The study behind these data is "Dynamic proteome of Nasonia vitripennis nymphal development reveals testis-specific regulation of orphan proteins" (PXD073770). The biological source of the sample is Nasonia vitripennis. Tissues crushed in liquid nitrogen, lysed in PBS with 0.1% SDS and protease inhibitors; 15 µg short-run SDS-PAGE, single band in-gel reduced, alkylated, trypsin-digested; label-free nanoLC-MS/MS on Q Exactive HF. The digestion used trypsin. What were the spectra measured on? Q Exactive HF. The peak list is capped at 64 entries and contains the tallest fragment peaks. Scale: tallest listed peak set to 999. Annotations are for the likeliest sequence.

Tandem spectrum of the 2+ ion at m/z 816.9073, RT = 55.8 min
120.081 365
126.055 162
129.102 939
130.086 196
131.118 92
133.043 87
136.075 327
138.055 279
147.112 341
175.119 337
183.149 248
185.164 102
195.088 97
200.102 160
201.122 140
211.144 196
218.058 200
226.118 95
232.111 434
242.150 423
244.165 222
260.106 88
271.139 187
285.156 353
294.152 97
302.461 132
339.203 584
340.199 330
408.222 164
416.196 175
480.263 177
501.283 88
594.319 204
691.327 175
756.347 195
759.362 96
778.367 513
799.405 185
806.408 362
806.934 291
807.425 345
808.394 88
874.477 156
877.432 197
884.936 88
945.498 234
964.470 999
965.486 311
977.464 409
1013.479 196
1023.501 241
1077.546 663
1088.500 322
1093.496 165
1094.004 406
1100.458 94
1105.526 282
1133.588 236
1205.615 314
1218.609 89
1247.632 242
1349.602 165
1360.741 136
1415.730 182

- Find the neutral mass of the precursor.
  1631.800 Da. Working: subtract the proton mass 1.00728 from the m/z, then multiply by 2.

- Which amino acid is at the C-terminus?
  R, that is, arginine.

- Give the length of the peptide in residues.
  It has 16 residues.

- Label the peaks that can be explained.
  175.119 y(1) | 691.327 y(7) | 778.367 y(8) | 877.432 y(9) | 964.470 y(10) | 1077.546 y(11) | 1205.615 y(12) | 1415.730 y(14) | 218.058 b(2) | 808.394 parent-NH3 2+ | 339.203 int PLQ | 133.043 immonium C(cam)

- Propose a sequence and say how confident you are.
  GC[Carbamidomethyl]PLQISVSSAADATR (confidence 0.99)